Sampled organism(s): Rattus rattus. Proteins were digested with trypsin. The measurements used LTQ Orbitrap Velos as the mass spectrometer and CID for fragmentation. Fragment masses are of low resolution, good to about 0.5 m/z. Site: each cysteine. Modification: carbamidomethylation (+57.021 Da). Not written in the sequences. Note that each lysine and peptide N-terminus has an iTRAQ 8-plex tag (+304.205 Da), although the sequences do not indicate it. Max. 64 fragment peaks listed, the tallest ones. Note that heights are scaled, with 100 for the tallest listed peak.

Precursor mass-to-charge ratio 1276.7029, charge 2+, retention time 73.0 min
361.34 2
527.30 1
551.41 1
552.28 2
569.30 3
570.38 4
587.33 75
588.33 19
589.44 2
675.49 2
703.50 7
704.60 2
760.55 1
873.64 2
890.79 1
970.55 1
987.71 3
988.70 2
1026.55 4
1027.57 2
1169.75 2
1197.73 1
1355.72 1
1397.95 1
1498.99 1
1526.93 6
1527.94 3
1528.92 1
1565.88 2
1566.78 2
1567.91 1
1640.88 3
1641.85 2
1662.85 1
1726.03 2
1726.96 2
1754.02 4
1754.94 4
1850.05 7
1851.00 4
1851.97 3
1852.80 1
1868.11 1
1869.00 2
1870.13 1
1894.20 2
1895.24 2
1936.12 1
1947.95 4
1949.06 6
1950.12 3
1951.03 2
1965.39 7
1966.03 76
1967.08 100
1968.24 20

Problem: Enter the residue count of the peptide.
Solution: It has 20 residues.

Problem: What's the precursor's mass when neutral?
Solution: Result 2551.391 Da; calc: (m/z − 1.00728) × 2.

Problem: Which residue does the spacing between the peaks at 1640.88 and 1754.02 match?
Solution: The two peaks differ by 113.14; this matches leucine or isoleucine (L/I), residue mass 113.08.

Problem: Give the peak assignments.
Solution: 361.34 = y3; 587.33 = y5; 1026.55 = y9; 1565.88 = y14; 1850.05 = y17; 703.50 = b3; 987.71 = b6; 1197.73 = b8; 1526.93 = b11; 1640.88 = b12; 1754.02 = b13; 1966.03 = b15; 570.38 = y5-NH3; 970.55 = b6-NH3; 1949.06 = b15-NH3; 675.49 = a3; 588.33 = y5 13C; 704.60 = b3 13C; 988.70 = b6 13C; 1027.57 = y9 13C; 1527.94 = b11 13C; 1566.78 = y14 13C; 1641.85 = b12 13C; 1754.94 = b13 13C; 1950.12 = b15-NH3 13C; 1967.08 = b15 13C

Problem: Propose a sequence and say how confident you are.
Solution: RLEGLNPLSLENLPDPEVSR
How sure: 99%

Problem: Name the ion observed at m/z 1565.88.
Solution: m/z 1565.88 corresponds to y14, i.e. the last 14 residues (PLSLENLPDPEVSR), charge 1+.